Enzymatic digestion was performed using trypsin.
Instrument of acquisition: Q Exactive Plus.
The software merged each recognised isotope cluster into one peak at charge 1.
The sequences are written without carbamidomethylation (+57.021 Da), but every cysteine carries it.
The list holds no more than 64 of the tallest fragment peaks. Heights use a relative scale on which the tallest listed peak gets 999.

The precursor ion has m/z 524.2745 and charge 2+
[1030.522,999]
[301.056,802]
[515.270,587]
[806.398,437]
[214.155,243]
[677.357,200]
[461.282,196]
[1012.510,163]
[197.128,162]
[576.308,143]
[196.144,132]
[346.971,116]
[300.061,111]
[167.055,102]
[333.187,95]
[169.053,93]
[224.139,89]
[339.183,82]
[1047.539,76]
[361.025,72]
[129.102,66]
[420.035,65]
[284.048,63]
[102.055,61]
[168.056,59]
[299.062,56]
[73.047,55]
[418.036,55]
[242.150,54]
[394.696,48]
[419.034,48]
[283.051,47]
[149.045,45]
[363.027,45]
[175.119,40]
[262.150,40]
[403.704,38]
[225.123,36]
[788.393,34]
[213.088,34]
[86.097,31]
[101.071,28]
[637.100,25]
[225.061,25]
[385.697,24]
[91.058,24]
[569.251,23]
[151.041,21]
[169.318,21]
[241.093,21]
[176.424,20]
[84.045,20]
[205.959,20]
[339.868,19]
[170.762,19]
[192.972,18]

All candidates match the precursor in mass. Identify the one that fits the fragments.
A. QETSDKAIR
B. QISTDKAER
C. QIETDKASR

The answer is C. Matched b and y ions by option: 1 for A, 4 for B and 10 for C.

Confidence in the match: almost certain
Peaks accounted for:
- 84.045: immonium E-H2O
- 86.097: immonium L/I
- 101.071: a1
- 102.055: immonium E
- 175.119: y1
- 214.155: a2
- 224.139: b2-H2O
- 225.123: b2-NH3
- 242.150: b2
- 262.150: y2
- 333.187: y3
- 339.183: y6^2
- 394.696: y7-H2O^2
- 403.704: y7^2
- 461.282: y4
- 515.270: precursor-H2O^2
- 569.251: b5-H2O
- 576.308: y5
- 677.357: y6
- 788.393: y7-H2O
- 806.398: y7
- 1047.539: precursor